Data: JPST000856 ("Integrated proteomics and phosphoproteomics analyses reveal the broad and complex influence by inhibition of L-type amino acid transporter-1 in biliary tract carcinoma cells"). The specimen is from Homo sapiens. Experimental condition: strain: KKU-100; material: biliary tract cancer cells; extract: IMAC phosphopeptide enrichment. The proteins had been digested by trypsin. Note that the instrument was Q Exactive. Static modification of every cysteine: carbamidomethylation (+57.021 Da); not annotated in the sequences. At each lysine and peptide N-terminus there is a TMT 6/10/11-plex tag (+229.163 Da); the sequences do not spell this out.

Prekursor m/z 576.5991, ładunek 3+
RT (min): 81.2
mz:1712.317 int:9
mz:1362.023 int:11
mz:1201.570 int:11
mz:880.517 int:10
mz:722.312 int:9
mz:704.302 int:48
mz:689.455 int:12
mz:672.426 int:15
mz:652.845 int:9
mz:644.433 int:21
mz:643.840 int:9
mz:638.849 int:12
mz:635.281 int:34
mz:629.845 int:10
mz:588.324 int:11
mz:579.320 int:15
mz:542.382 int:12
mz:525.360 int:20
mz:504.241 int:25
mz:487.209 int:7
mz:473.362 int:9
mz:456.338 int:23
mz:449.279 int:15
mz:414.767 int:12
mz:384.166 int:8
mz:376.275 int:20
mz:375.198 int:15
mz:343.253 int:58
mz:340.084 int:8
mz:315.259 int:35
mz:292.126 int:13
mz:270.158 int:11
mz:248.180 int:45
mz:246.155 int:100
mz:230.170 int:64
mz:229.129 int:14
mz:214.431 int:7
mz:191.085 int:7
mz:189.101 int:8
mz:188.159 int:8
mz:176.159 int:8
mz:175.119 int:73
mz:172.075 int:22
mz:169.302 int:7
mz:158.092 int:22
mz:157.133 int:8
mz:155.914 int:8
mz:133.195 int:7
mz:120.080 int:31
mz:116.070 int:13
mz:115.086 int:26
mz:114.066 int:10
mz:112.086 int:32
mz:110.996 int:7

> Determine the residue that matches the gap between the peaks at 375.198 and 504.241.
Subtraction gives 129.043, which matches the residue mass of glutamate (E) (129.043).

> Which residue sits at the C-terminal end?
That is arginine (R).

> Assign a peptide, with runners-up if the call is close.
LLS(ph)FRS(ph)MEEAR, probability 0.99

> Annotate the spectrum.
246.155 [y2] | 175.119 [y1] | 230.170 [whole tag] | 343.253 [b1] | 704.302 [y6-98] | 315.259 [a1] | 635.281 [y5] | 112.086 [imm(R-17)] | 120.080 [imm(F)] | 504.241 [y4] | 456.338 [b2] | 158.092 [y1-17] | 525.360 [b3-98] | 375.198 [y3] | 672.426 [b4-98] | 229.129 [y2-17] | 414.767 [b5-98^2+] | 487.209 [y4-17]

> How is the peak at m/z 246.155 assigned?
Ion y2 is the peak at m/z 246.155: the last 2 residues (AR), charge 1+.

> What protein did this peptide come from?
Zinc finger ZZ-type and EF-hand domain-containing protein 1 (ZZEF1, O43149), residues 1535 to 1545.

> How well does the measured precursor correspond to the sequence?
Theory gives m/z 576.5979; the error is then +2.1 ppm.

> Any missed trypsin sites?
1, on the C-terminal side of R5.